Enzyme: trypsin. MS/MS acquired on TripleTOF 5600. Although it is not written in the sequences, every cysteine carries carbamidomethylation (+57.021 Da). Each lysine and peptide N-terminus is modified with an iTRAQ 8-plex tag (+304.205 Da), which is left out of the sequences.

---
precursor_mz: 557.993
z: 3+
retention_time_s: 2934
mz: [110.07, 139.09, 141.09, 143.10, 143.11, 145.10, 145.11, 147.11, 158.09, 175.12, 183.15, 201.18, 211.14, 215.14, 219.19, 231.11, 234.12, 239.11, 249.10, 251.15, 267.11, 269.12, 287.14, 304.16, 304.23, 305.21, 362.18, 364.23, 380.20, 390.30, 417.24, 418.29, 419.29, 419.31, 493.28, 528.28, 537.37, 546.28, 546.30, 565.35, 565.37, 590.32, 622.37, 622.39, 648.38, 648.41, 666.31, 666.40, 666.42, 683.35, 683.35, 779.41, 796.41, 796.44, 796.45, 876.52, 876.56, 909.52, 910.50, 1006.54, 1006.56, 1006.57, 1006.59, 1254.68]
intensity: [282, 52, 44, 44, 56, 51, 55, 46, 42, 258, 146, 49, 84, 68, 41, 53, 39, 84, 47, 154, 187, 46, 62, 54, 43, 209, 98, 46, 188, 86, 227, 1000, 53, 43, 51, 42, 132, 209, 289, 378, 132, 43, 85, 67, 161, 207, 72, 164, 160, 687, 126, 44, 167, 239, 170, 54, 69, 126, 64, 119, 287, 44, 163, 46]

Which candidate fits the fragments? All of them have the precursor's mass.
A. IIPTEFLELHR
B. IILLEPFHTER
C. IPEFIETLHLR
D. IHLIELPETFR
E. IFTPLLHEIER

IFTPLLHEIER (E).

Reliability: near certain, 99%
Ions assigned: 418.29 is b1 | 683.35 is y5 | 546.30 is y4 | 110.07 is immonium H | 175.12 is y1 | 796.44 is y6 | 417.24 is y3 | 305.21 is whole tag | 648.41 is b3-H2O | 380.20 is int LHE | 267.11 is int HE | 666.42 is b3 | 251.15 is int LH | 183.15 is int PL-CO | 565.37 is b2 | 537.37 is a2 | 909.52 is y7 | 362.18 is int LHE-H2O | 390.30 is a1 | 211.14 is int PL | 239.11 is int HE-CO | 666.31 is y5-NH3 | 876.56 is b5 | 287.14 is y2-NH3 | 304.16 is y2 | 493.28 is int LLHE | 249.10 is int HE-H2O | 364.23 is int LLH | 1254.68 is y10 | 1006.57 is y8 | 779.41 is y6-NH3 | 528.28 is y4-H2O | 158.09 is y1-NH3